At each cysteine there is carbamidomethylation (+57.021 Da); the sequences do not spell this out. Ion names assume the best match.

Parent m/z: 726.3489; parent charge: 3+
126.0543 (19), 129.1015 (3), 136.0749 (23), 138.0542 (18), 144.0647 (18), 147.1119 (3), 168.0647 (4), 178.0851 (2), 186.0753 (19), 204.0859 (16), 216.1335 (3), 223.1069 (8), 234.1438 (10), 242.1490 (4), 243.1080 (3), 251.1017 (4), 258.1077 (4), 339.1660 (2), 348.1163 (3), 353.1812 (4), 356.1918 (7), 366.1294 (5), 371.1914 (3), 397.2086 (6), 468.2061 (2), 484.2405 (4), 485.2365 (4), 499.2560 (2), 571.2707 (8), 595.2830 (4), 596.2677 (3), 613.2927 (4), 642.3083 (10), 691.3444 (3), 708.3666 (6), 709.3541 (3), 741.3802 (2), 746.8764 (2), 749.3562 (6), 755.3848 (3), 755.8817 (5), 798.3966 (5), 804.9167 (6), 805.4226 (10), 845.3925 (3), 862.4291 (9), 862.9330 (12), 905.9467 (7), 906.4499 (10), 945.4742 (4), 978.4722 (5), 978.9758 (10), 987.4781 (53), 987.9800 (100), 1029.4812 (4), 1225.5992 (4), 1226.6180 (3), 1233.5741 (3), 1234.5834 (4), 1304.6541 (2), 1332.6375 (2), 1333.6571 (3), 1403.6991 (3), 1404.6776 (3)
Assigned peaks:
ion	m/z
Y0^2 M+1	987.9800
Y0^2	987.4781
imm. Y	136.0749
HexNAc-H2O	186.0753
HexNAc fragment	138.0542
HexNAc fragment	144.0647
HexNAc	204.0859
y17^2 M+1	862.9330
y18^2 M+1	906.4499
y6	642.3083
y16^2 M+1	805.4226
y2	234.1438
y17^2	862.4291
a2	223.1069
y5	571.2707
y18^2	905.9467
y16^2	804.9167
y3	397.2086
b6	749.3562
y8	798.3966
b3	366.1294
y15^2 M+1	755.8817
y4	484.2405
b12 M+1	1234.5834
y13	1225.5992
y11	1029.4812
internal PVSGSG	485.2365
HexNAc-2H2O	168.0647
b2	251.1017
b8	945.4742
b14	1403.6991
b12	1233.5741
y15^2	755.3848
y1-H2O	129.1015
y1	147.1119
b3-H2O	348.1163
y2-H2O	216.1335
y7^2	371.1914
a13	1304.6541
b13	1332.6375
y7	741.3802
y15-NH3^2	746.8764
Top candidate: YSDVQRPVSGSGVASSYSK + O-linked sugar of composition HexNAc1 (+203.079 Da) (site open)
Conf.: 90%
Observed mass: 2176.025 Da

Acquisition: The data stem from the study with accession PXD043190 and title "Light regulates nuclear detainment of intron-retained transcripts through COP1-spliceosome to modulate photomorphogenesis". Origin (species): Arabidopsis thaliana. The protease here was trypsin. The spectra come from Orbitrap Fusion, and fragmentation was by HCD.